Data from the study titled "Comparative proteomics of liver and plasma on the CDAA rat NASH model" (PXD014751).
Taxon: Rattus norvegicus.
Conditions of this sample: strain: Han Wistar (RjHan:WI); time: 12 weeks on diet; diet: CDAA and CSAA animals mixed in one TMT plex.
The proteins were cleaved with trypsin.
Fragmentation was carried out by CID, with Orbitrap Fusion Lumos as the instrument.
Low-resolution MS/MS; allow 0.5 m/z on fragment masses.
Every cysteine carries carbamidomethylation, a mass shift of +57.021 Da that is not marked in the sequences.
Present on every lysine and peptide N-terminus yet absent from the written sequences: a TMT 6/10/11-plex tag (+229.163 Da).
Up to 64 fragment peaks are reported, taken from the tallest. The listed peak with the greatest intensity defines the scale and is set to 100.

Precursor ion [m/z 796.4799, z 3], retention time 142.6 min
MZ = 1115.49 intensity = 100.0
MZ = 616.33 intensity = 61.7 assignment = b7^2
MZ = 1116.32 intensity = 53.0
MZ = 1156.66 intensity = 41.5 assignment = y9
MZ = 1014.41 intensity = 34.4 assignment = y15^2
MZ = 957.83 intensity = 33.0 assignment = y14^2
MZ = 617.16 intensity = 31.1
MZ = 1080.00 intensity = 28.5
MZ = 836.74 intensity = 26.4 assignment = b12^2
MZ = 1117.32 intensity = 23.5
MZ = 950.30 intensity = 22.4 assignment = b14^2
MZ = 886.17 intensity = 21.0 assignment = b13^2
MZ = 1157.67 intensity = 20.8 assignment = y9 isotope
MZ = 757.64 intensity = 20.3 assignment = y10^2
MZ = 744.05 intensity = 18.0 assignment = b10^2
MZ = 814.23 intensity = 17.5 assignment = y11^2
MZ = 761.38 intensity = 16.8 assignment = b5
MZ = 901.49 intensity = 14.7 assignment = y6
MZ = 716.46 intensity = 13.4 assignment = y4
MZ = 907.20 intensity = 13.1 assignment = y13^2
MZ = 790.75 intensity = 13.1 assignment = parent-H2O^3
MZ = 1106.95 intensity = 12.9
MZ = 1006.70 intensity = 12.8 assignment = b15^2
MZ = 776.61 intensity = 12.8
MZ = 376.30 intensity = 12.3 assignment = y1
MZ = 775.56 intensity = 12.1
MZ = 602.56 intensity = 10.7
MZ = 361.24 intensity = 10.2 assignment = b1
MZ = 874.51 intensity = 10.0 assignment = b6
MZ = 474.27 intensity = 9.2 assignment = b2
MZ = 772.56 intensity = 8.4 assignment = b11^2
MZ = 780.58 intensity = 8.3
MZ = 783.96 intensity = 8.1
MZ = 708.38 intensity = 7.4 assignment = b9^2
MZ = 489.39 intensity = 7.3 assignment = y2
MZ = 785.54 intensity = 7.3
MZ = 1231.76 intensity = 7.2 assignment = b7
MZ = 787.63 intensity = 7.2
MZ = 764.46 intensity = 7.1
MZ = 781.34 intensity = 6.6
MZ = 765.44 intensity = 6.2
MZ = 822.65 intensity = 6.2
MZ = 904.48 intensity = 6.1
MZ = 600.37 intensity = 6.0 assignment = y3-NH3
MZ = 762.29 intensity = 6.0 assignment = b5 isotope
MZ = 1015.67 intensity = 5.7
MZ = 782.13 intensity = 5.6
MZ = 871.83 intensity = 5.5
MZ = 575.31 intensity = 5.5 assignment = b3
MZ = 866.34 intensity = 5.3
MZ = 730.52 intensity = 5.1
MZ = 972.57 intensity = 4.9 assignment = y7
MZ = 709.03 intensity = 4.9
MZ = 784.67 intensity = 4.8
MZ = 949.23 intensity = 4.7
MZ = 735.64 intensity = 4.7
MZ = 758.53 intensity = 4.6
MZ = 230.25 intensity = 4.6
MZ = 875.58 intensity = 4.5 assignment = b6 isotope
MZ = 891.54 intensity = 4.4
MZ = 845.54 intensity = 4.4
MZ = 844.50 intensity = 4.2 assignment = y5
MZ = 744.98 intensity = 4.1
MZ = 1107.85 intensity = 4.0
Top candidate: MITGEIKPSAGQVQLK
Match probability: 99%
Modified residues: only the fixed ones
Chemical formula: C98[13C]12H190N23[15N]3O29S
Theoretical neutral mass: 2386.4226 Da
Error: -2.0 ppm
Precursor neutral mass: 2386.418 Da
Order not fixed by the main ion series: G4-E5, P8-S9